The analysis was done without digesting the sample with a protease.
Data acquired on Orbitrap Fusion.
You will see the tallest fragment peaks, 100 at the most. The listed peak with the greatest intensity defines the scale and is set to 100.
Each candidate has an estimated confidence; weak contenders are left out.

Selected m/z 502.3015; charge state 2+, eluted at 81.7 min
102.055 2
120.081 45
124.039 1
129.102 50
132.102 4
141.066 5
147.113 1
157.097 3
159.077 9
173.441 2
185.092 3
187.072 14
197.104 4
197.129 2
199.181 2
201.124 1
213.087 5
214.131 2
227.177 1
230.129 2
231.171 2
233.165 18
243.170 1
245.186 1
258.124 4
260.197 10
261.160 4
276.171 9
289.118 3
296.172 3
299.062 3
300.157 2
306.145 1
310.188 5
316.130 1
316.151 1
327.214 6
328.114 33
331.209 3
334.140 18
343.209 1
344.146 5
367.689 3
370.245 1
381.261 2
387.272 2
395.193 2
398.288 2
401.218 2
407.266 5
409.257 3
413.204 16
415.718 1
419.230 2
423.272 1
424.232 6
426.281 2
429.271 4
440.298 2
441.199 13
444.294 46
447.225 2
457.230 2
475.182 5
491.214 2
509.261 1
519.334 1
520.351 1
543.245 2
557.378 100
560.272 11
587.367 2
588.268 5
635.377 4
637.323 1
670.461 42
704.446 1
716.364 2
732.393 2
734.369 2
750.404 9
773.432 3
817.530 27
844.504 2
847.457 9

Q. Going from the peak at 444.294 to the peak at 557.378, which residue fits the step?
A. A gap of 113.084 fits leucine or isoleucine (L/I), residue mass 113.084.

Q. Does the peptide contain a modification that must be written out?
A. No, none to report.

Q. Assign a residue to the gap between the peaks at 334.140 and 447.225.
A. The gap comes to 113.085. The residue that fits is leucine or isoleucine (L/I), residue mass 113.084.

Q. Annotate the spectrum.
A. 132.102 y1; 231.171 y2; 387.272 y3; 444.294 y4; 557.378 y5; 670.461 y6; 817.530 y7; 187.072 b2; 334.140 b3; 447.225 b4; 773.432 b7; 370.245 y3-NH3; 426.281 y4-H2O; 316.130 b3-H2O; 159.077 a2; 306.145 a3; 419.230 a4; 199.181 int II-CO; 214.131 int GR; 227.177 int II; 233.165 int FI-CO; 261.160 int FI; 327.214 int IGR; 440.298 int IIGR; 102.055 E immonium; 120.081 F immonium

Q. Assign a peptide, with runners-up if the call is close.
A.
- GEFIIGRVI, probability 0.99
Likely interfering peptide: GVPDDIFKL, charge 2, m/z 502.28; its peaks: 157.097 b2; 260.197 y2; 407.266 y3; 520.351 y4; 635.377 y5; 750.404 y6; 847.457 y7